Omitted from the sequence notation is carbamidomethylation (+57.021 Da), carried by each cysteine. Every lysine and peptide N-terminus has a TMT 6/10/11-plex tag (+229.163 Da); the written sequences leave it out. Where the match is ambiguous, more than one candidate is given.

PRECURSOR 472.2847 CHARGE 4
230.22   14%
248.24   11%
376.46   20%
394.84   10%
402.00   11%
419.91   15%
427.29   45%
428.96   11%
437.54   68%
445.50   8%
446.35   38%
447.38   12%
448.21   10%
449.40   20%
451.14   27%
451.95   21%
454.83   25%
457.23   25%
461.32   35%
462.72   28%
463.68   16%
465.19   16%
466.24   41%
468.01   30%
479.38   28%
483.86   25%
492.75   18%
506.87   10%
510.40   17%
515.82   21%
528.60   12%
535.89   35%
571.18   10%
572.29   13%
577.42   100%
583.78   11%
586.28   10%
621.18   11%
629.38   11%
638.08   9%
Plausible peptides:
  RGCGGVITLNRPK	99%
Elemental formula: C75[13C]8H146N24[15N]2O21S
Error: +0.6 ppm
Explained intensity: 22%
Cleavages seen: 5 of 12
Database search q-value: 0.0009
Source protein: 3-hydroxyisobutyryl-CoA hydrolase, mitochondrial (Hibch, Q8QZS1)
Species: Mus musculus
Precursor neutral mass: 1885.110 Da
Labelled peaks: 376.46: y1, 428.96: y5++ or y10+++, 465.19: b7++, 468.01: p-H2O++++, 479.38: y6++, 515.82: b8++, 535.89: y7++, 572.29: b9++, 586.28: b3-NH3, 629.38: y3 or b10++

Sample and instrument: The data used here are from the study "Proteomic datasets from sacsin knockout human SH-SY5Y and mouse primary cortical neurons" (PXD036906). Sample from Mus musculus. Protease used: trypsin. The fragmentation method was CID. MS2 resolution: low (0.5 m/z tolerance).